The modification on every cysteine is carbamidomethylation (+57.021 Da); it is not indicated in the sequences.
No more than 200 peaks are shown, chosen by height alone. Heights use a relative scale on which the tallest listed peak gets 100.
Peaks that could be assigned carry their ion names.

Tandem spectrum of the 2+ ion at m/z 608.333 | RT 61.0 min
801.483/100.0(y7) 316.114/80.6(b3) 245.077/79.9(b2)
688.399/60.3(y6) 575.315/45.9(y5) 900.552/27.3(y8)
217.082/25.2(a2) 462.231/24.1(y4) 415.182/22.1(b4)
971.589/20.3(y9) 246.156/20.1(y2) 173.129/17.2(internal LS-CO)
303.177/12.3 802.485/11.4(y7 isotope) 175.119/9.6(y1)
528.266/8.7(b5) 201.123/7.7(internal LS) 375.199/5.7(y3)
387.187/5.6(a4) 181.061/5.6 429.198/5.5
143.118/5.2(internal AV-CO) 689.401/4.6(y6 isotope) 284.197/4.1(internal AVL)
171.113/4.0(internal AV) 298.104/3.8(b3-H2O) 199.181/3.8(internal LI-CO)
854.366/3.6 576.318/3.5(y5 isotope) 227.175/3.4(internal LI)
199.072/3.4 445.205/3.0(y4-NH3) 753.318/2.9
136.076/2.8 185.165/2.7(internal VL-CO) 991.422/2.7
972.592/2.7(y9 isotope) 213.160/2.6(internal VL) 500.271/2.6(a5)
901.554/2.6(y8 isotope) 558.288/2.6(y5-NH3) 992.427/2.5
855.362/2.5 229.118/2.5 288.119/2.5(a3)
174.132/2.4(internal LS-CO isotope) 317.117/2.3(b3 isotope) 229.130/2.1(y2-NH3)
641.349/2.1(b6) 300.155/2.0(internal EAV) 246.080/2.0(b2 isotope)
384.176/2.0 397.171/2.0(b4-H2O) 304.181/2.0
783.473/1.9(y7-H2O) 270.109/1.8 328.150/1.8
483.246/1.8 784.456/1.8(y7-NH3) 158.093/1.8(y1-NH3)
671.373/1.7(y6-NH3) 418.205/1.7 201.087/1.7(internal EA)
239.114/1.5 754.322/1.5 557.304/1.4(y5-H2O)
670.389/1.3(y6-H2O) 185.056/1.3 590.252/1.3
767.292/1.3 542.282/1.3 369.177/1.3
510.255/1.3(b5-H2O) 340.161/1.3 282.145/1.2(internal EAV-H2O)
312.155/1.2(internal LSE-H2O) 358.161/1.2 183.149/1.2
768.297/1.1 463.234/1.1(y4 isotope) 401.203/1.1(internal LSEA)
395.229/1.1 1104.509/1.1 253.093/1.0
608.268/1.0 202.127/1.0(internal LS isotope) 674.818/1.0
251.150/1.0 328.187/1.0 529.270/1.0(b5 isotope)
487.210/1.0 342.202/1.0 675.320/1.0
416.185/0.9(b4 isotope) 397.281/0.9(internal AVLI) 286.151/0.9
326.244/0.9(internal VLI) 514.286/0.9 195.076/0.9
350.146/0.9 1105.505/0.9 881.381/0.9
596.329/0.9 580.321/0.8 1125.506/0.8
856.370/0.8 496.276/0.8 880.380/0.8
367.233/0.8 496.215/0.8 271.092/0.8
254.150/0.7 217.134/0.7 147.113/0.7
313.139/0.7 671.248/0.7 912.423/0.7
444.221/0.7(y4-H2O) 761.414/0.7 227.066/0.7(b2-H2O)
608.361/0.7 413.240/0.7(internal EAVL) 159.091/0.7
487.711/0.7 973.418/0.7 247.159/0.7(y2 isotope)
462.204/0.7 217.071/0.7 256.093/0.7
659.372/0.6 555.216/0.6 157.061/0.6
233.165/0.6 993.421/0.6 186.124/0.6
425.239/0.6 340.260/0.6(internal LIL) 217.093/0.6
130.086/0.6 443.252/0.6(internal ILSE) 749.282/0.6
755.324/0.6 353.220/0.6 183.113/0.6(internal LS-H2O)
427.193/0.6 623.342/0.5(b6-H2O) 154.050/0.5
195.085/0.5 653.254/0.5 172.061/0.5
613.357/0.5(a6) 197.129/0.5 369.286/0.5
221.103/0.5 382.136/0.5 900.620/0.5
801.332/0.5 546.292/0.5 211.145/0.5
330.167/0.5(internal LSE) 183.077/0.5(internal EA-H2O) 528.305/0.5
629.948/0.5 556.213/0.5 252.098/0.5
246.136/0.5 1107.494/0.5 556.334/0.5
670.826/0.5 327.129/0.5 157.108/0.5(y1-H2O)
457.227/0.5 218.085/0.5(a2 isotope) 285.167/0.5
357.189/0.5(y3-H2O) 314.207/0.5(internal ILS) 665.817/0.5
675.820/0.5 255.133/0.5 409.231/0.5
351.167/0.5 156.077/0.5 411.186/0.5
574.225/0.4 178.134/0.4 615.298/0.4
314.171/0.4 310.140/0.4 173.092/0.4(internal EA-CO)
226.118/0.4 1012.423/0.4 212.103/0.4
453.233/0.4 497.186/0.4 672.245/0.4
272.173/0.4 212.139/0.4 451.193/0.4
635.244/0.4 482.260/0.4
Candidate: DEAVLILSEAR
Est. probability: 99%
Modified residues: none; Molecular formula: C52H90N14O19; Calculated monoisotopic mass: 1214.6507 Da; Explained intensity: 83%; Bond coverage: 9 of 10; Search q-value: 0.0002; Protein: Glutamate receptor ionotropic, NMDA 2A (Grin2a, P35436); Organism: Mus musculus; Neutral mass: 1214.651 Da; Order taken from the database: D1-E2

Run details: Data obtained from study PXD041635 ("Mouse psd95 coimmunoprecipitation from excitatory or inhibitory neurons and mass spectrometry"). Organism(s): Mus musculus. Conditions of this sample: genotype: PSD95-GFP knock-in, Cre in vGAT inhibitory neurons; neuron type: inhibitory; extract: GFP nanobody pull-down of PSD95 complexes. Proteins were proteolysed with trypsin. Spectra were acquired by HCD fragmentation; the instrument was LTQ.